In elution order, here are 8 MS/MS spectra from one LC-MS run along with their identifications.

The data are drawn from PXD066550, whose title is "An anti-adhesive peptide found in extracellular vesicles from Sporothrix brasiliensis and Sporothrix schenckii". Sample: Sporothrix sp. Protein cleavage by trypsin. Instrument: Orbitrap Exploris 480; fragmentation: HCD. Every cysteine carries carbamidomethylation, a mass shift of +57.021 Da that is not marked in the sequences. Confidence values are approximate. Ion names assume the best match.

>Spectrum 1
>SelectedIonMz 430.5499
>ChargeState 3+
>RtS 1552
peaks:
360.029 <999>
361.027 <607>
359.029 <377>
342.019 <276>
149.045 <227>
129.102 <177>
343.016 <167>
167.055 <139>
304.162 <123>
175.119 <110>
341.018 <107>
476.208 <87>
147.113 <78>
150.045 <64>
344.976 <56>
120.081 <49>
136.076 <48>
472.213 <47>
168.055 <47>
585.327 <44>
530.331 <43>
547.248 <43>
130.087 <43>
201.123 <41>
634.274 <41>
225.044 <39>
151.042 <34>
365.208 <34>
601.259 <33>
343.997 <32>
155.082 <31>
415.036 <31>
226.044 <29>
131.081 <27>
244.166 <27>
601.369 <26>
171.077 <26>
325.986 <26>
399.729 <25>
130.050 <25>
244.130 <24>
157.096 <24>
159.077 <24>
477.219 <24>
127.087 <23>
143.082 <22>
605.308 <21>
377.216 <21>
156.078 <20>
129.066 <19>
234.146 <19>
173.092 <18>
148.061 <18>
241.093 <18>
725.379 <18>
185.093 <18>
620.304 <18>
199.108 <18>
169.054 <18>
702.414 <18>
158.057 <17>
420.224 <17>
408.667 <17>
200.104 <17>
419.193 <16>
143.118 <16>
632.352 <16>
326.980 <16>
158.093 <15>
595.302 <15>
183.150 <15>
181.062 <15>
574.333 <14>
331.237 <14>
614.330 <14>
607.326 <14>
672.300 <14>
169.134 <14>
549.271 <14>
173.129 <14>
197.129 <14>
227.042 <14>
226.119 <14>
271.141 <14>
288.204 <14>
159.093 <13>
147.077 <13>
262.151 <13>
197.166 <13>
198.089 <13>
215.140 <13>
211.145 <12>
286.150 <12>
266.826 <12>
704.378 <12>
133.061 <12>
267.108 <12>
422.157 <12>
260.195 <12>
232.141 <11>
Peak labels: 175.119 y1 +R, 304.162 y2 +E, 419.193 y3 +D, 476.208 y4 +G, 547.248 y5 +A, 634.274 y6 +S, 585.327 b5, 158.093 y1-NH3, 286.150 y2-H2O, 169.134 b3-H2O^2+, 725.379 b7-H2O
Possible identities:
1. KLLDDASAGDER 0.90
Neutral mass: 1288.628 Da | Order not shown by the fragments: K1-D5

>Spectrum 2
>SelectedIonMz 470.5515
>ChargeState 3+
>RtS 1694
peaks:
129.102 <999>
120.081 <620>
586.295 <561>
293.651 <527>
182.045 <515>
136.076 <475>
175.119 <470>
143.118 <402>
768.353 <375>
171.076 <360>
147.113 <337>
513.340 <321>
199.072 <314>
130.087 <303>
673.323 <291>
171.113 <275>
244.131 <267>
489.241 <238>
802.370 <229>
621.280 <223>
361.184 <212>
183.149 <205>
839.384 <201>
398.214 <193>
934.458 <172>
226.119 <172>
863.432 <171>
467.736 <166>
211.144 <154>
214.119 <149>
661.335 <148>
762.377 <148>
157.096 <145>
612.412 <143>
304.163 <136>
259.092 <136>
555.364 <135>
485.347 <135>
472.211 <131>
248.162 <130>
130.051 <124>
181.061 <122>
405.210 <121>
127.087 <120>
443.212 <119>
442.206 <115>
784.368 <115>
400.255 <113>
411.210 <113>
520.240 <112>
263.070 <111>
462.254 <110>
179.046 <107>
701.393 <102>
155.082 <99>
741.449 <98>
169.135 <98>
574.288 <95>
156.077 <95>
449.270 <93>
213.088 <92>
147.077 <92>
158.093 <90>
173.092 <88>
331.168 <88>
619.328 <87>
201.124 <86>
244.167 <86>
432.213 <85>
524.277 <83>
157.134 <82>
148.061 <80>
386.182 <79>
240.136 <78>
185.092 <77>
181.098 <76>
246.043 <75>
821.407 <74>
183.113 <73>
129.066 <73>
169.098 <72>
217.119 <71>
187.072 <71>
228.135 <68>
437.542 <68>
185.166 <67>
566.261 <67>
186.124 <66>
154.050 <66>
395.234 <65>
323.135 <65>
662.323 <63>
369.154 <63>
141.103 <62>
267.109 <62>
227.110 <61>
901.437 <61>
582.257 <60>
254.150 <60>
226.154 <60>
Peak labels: 147.113 y1 +K, 248.162 y2 +T, 395.234 y3 +F, 524.277 y4 +E, 661.335 y5 +H, 331.168 y5^2+, 762.377 y6 +T, 863.432 y7 +T, 432.213 y7^2+, 934.458 y8 +A, 467.736 y8^2+, 574.288 y11^2+ +GGV, 263.070 b2 +DM[+15.9949], 129.102 y1-H2O, 130.087 y1-NH3, 199.072 b2-CH4SO, 120.081 immonium F
Possible identities:
1. DM[+15.9949]GGVATTHEFTK 0.99
Neutral mass: 1408.633 Da | Order not shown by the fragments: D1-M2, G3-V5

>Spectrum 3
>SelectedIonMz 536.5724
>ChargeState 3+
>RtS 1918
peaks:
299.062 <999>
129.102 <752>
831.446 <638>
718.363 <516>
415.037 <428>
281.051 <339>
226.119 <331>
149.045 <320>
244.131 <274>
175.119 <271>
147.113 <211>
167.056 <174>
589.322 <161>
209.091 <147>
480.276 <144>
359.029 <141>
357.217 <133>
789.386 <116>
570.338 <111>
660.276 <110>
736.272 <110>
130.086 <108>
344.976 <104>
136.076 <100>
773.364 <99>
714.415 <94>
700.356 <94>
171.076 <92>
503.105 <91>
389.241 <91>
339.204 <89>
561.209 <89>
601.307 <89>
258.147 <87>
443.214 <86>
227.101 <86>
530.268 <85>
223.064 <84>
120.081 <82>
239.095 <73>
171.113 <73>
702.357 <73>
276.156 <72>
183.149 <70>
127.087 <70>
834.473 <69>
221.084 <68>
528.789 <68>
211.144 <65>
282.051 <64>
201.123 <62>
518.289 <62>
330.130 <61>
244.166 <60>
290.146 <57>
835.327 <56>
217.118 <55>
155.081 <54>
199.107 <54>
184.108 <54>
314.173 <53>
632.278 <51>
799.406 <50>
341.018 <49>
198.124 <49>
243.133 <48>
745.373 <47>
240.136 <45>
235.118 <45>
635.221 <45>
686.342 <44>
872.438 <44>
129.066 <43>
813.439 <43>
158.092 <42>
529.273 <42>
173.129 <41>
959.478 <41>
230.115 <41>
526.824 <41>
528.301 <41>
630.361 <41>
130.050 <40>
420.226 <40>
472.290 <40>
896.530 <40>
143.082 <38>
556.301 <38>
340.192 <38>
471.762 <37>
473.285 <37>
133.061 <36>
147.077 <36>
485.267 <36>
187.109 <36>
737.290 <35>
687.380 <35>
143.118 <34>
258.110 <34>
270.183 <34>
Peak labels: 175.119 y1 +R, 290.146 y2 +D, 635.221 y5 +DDD, 736.272 y6 +T, 835.327 y7 +V, 561.209 b4, 660.276 b5 +V, 773.364 b6 +L, 872.438 b7 +V, 158.092 y1-NH3, 632.278 a5
Possible identities:
1. REDCVLVTDDDDR 0.90
Neutral mass: 1606.695 Da | Order not shown by the fragments: R1-C4

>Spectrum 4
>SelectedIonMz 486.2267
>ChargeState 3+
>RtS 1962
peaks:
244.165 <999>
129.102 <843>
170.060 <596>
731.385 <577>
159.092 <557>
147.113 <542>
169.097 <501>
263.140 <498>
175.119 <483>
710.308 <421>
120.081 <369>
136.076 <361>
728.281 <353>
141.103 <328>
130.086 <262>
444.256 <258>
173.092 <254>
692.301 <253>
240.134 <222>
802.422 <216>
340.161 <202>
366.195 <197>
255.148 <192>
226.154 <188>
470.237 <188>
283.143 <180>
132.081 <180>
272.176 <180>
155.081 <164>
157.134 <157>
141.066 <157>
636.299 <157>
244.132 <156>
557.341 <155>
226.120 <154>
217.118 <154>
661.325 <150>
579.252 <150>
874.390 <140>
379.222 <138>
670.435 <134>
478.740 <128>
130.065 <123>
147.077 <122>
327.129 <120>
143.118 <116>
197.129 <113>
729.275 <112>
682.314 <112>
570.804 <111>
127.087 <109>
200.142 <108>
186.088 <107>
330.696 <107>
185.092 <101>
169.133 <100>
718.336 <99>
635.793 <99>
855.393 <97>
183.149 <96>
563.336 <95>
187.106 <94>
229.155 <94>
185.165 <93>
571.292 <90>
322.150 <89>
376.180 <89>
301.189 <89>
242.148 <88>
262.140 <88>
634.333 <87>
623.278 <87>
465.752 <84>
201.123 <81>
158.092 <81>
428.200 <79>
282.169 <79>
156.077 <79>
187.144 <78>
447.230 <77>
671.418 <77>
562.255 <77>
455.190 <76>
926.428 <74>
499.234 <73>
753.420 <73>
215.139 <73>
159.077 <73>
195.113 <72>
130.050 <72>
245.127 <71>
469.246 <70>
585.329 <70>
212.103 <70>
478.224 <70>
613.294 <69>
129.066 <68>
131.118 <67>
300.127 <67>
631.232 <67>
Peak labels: 147.113 y1 +K, 262.140 y2 +D, 376.180 y3 +N, 718.336 y6 +NEV, 855.393 y7 +H, 428.200 y7^2+, 926.428 y8 +A, 499.234 y9^2+ +A, 579.252 y10^2+ +C, 635.793 y11^2+ +L, 129.102 y1-H2O, 130.086 y1-NH3, 244.132 y2-H2O, 272.176 a2, 159.092 immonium W
Possible identities:
1. WLCAAHNEVNDK 0.90
Neutral mass: 1455.658 Da | Order not shown by the fragments: N7-V9

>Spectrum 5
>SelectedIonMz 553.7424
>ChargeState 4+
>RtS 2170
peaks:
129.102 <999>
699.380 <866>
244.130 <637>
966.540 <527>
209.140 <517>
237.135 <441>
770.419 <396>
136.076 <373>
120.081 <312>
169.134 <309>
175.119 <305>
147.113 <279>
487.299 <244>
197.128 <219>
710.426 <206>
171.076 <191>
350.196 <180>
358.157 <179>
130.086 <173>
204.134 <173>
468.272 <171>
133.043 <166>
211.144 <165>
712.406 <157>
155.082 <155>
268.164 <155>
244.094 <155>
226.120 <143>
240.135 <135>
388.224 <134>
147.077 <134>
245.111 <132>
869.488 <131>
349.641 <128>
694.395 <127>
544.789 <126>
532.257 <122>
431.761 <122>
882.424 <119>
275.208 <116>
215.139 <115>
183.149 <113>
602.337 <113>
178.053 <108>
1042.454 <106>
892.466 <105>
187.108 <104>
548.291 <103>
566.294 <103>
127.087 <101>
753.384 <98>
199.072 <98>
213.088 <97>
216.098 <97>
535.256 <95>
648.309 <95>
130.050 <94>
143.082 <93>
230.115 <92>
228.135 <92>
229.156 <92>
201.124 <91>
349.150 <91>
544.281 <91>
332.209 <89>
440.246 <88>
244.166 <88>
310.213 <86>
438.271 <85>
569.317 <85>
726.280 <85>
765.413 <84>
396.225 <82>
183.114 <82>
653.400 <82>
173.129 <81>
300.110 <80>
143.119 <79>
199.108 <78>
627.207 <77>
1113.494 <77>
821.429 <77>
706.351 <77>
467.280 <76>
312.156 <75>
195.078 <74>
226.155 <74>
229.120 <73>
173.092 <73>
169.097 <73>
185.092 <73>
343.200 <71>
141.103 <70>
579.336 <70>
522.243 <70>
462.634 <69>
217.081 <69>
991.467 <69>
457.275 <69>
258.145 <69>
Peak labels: 147.113 y1 +K, 275.208 y2 +K, 438.271 y3 +Y, 753.384 y6 +EDA, 882.424 y7 +E, 1042.454 y8 +C, 1113.494 y9 +A, 129.102 y1-H2O, 130.086 y1-NH3, 627.207 b5-NH3, 726.280 b6-NH3, 133.043 immonium C(cam), 136.076 immonium Y
Possible identities:
1. QAHM[+15.9949]CVLNEACEEDAYKK 0.90
Neutral mass: 2210.940 Da | Order not shown by the fragments: Q1-E9, E13-A15

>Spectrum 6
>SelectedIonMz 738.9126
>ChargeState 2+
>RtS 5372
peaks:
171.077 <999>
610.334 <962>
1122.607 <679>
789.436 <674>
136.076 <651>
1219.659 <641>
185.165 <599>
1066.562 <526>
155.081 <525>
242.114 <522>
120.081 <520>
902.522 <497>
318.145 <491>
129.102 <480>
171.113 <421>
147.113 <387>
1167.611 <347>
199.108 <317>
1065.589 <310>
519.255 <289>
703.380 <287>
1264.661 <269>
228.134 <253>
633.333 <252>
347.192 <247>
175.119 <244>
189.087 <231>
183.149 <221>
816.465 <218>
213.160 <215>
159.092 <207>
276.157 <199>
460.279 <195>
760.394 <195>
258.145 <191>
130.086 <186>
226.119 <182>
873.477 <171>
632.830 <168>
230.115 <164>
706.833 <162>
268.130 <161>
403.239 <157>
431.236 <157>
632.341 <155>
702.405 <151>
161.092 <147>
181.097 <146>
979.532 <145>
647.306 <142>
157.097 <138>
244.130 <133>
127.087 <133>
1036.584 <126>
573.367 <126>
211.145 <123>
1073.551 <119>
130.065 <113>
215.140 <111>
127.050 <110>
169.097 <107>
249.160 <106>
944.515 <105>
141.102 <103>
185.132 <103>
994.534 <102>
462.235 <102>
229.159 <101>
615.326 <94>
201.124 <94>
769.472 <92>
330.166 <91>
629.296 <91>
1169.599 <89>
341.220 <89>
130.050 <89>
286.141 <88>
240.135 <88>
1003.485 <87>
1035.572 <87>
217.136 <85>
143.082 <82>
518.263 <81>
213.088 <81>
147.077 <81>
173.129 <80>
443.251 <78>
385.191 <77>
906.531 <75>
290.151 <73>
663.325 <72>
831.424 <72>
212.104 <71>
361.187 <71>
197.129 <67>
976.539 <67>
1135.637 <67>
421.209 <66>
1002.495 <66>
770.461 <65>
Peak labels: 147.113 y1 +K, 276.157 y2 +E, 462.235 y3 +W, 519.255 y4 +G, 632.341 y5 +L, 703.380 y6 +A, 816.465 y7 +L, 979.532 y8 +Y, 1066.562 y9 +S, 1167.611 y10 +T, 1264.661 y11 +P, 632.830 y11^2+, 213.160 b2 +IV, 129.102 y1-H2O, 130.086 y1-NH3, 258.145 y2-H2O, 185.165 a2, 268.130 int PTS-H2O, 286.141 int PTS, 136.076 immonium Y, 159.092 immonium W, 633.333 y11^2+ M+1
Possible identities:
1. IVPTSYLALGWEK 0.99
Neutral mass: 1475.811 Da | Order not shown by the fragments: I1-V2

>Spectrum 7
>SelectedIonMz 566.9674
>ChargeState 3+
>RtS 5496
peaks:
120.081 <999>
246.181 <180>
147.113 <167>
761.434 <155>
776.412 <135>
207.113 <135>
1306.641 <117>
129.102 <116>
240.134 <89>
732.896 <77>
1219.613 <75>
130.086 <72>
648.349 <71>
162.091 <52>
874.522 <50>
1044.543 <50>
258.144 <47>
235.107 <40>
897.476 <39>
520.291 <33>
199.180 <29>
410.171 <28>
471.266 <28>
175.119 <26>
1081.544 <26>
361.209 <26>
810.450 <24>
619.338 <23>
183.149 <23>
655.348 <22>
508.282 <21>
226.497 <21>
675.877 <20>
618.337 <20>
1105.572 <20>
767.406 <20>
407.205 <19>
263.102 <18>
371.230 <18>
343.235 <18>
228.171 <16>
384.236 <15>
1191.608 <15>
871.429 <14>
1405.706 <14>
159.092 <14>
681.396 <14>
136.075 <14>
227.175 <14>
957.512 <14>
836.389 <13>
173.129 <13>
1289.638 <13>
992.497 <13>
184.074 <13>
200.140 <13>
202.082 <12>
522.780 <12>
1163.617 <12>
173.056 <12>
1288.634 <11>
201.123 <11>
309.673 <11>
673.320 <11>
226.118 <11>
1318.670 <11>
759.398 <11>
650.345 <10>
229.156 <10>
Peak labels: 147.113 y1 +K, 246.181 y2 +V, 361.209 y3 +D, 508.282 y4 +F, 655.348 y5 +F, 871.429 y7 +SE, 1081.544 y9 +PL, 619.338 y10^2+ +R, 675.877 y11^2+ +L, 732.896 y12^2+ +N, 776.412 y13^2+ +S, 235.107 b2 +FS, 618.337 b5 +NLR, 309.673 b5^2+, 1044.543 b9, 522.780 b9^2+, 1191.608 b10 +F, 129.102 y1-H2O, 130.086 y1-NH3, 228.171 y2-H2O, 229.156 y2-NH3, 767.406 y13-H2O^2+, 810.450 b7-H2O, 207.113 a2, 1163.617 a10, 173.129 int LS-CO, 184.074 int SN-H2O, 201.123 int LS, 202.082 int SN, 263.102 int FD, 384.236 int NLR, 410.171 int FFD, 471.266 int SNLR, 120.081 immonium F
Possible identities:
1. FSNLRPLSEFFDVK 0.99
Neutral mass: 1697.880 Da | Order not shown by the fragments: P6-L7, S8-E9

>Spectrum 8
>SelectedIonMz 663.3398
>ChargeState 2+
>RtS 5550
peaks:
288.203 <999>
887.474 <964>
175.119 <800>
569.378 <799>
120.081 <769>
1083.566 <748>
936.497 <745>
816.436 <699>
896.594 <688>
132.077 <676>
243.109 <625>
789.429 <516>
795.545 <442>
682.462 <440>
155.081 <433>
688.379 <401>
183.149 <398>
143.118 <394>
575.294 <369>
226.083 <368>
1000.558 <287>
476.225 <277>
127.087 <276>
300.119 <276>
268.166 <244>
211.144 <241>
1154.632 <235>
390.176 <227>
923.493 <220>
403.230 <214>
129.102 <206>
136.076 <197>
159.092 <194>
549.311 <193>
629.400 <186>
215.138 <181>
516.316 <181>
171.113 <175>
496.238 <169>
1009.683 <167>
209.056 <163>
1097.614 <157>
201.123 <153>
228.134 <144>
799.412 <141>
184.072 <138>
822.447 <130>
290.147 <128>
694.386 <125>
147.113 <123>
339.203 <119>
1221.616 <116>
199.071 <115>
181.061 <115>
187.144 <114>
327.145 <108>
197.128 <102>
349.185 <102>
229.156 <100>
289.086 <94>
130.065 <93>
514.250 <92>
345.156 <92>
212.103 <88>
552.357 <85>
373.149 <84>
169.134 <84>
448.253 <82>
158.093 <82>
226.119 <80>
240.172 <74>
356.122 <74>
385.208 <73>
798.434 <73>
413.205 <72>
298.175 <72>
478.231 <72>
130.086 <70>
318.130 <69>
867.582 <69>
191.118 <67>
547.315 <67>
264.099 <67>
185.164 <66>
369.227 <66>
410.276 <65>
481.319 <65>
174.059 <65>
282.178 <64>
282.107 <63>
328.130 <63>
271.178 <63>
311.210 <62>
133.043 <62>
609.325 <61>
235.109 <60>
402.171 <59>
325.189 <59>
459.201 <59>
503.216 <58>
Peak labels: 175.119 y1 +R, 288.203 y2 +L, 403.230 y3 +D, 516.316 y4 +L, 629.400 y5 +I, 789.429 y6 +C, 936.497 y7 +F, 1083.566 y8 +F, 243.109 b2 +NQ, 390.176 b3 +F, 158.093 y1-NH3, 271.178 y2-NH3, 226.083 b2-NH3, 373.149 b3-NH3, 120.081 immonium F, 133.043 immonium C(cam)
Possible identities:
1. NQFFCILDLR 0.99
Neutral mass: 1324.665 Da | Order not shown by the fragments: N1-Q2
Likely interfering peptide: GLGPLAQLVWDR [z=2] - 171.113 b2, 228.134 b3, 290.147 y2, 325.189 b4, 476.225 y3, 575.294 y4, 688.379 y5, 816.436 y6, 887.474 y7, 1000.558 y8, 1097.614 y9, 1154.632 y10